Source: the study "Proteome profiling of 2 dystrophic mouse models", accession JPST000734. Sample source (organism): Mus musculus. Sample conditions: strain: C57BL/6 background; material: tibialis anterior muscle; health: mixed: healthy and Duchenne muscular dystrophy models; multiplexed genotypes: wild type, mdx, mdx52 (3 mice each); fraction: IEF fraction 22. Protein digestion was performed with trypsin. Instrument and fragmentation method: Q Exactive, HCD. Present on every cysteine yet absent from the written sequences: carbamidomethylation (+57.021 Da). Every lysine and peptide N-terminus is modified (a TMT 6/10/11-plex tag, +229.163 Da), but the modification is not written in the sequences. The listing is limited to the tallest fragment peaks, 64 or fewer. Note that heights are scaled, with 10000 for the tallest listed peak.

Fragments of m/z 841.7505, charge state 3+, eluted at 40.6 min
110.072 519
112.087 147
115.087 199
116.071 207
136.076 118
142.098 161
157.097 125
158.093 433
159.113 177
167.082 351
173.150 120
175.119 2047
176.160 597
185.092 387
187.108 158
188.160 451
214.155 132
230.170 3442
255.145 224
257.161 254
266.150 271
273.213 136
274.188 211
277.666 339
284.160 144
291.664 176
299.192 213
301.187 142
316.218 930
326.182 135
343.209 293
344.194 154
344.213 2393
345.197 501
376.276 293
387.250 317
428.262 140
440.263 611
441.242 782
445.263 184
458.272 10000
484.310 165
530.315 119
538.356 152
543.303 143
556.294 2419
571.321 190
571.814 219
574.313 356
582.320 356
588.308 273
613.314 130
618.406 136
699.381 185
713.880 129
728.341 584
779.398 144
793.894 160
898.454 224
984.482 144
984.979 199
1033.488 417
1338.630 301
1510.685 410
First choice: NPDGDKGPWCYTTDPSVR
Certainty: 99%
Other candidates: nothing close
Mods: only the fixed ones; Precursor mass error: +1.2 ppm; Matched intensity: 77%; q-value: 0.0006; Source protein: Plasminogen (Plg, P20918); Species: Mus musculus; Neutral mass: 2522.230 Da
Peak identities:
- 112.087: Imm-R-NH3
- 136.076: Imm-Y
- 157.097: internal PS-CO
- 158.093: y1-NH3
- 159.113: internal SV-CO
- 167.082: internal PS-H2O
- 175.119: y1
- 185.092: internal PS
- 187.108: internal SV
- 230.170: tag ion
- 257.161: y2-NH3
- 266.150: internal PSV-H2O
- 274.188: y2
- 284.160: internal PSV
- 316.218: a1
- 343.209: y3-H2O
- 344.194: y3-NH3
- 344.213: b1
- 440.263: y4-H2O
- 441.242: y4-NH3
- 458.272: y4
- 530.315: internal GDK
- 543.303: b6^2
- 556.294: b3
- 571.814: b7^2
- 613.314: b4
- 728.341: b5
- 898.454: y13^2
- 984.482: y15^2
- 984.979: y15^2 iso1
- 1033.488: b14^2